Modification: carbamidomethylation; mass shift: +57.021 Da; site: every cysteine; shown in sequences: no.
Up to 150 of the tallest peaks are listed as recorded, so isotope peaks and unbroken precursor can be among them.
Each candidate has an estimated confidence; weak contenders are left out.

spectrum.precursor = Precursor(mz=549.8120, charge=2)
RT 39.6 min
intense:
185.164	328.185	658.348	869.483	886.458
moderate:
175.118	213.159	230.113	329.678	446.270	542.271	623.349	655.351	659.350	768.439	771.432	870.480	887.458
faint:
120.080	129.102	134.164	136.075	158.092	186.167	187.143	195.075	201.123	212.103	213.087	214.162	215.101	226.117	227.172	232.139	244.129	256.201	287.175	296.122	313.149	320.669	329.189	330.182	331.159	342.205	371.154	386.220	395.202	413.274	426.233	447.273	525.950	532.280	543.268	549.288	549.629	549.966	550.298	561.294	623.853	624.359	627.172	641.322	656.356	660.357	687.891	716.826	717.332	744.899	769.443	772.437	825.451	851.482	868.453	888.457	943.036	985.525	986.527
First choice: LVDLPDSALR
P(correct): 99%
Molecular formula: C48H83N13O16
Calculated mass: 1097.6081 Da
Precursor error: +1.2 ppm
Share of listed intensity explained: 69%
Protein match: TRansport of membrane to Cell Surface (trcs-2, Q22047)
Organism: Caenorhabditis elegans
Precursor neutral mass: 1097.609 Da
Order not shown by the fragments: S7-L9
Interpreted peaks: 158.092 (y1-NH3) | 175.118 (y1) | 185.164 (a2) | 186.167 (a2 isotope) | 213.087 (int. PD) | 213.159 (b2) | 214.162 (b2 isotope) | 215.101 (int. VD) | 320.669 (y6-H2O 2+) | 328.185 (b3) | 329.189 (b3 isotope) | 329.678 (y6 2+) | 330.182 (y6 2+ isotope) | 371.154 (int. PDSA) | 386.220 (y7 2+) | 446.270 (y4) | 447.273 (y4 isotope) | 561.294 (y5) | 641.322 (y6-NH3) | 658.348 (y6) | 659.350 (y6 isotope) | 660.357 (y6 2nd isotope) | 771.432 (y7) | 772.437 (y7 isotope) | 868.453 (y8-H2O) | 886.458 (y8) | 887.458 (y8 isotope) | 888.457 (y8 2nd isotope) | 985.525 (y9) | 986.527 (y9 isotope)

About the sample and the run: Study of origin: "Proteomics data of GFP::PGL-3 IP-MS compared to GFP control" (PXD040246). This sample is of Caenorhabditis elegans origin. Immunoprecipitation-mass spectrometry was used to identify protein components of PGL granules in heat-stressed Caenorhabditis elegans embryos. GFP::PGL-3 was pulled down with GFP-Trap beads from extracts of embryos grown at 26 °C and compared with a GFP-only control pull-down. Proteins were proteolysed with trypsin. Spectra were acquired by HCD fragmentation; the instrument was Orbitrap Exploris 480.